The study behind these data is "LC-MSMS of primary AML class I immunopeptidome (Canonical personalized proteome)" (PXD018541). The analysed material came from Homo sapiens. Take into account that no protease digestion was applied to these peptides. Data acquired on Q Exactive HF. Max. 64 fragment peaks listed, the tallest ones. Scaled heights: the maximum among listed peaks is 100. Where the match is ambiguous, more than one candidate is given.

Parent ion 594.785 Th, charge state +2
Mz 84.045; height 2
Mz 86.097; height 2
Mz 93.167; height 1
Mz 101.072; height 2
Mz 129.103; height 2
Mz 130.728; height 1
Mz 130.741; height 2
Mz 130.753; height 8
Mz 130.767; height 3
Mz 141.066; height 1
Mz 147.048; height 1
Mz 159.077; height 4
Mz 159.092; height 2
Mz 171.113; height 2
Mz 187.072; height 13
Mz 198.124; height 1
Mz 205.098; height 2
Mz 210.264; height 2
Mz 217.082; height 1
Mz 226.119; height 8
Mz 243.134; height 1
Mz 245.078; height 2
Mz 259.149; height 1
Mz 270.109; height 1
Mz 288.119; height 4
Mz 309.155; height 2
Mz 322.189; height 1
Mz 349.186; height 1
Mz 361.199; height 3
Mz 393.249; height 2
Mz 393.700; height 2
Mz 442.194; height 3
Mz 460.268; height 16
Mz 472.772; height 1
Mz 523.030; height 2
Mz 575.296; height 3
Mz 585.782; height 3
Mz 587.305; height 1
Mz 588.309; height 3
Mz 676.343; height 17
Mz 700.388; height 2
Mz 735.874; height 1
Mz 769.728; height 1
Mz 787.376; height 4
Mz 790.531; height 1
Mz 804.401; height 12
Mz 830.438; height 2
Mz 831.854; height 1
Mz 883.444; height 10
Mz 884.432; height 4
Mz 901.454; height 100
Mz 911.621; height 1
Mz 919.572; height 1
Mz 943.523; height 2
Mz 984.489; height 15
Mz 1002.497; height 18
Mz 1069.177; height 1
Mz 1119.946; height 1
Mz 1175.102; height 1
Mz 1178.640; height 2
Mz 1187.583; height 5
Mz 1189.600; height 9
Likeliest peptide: GETPQTDVRW (confidence 99%)
Formula: C51H77N15O18
Share of listed intensity explained: 72%
Bonds covered: 8 of 9
Species: Homo sapiens
Annotation: 901.454 = y(7), 1002.497 = y(8), 676.343 = y(5), 460.268 = y(3), 187.072 = b(2), 804.401 = y(6), 883.444 = y(7)-H2O, 226.119 = int. PQ, 288.119 = b(3), 787.376 = y(6)-NH3, 159.077 = a(2), 884.432 = y(7)-NH3, 442.194 = int. PQTD, 361.199 = y(2), 575.296 = y(4), 585.782 = precursor-H2O++, 84.045 = immonium E-H2O, 205.098 = y(1), 101.072 = immonium Q, 393.700 = y(6)-H2O++, 159.092 = immonium W, 270.109 = b(3)-H2O, 198.124 = int. PQ-CO, 217.082 = int. TD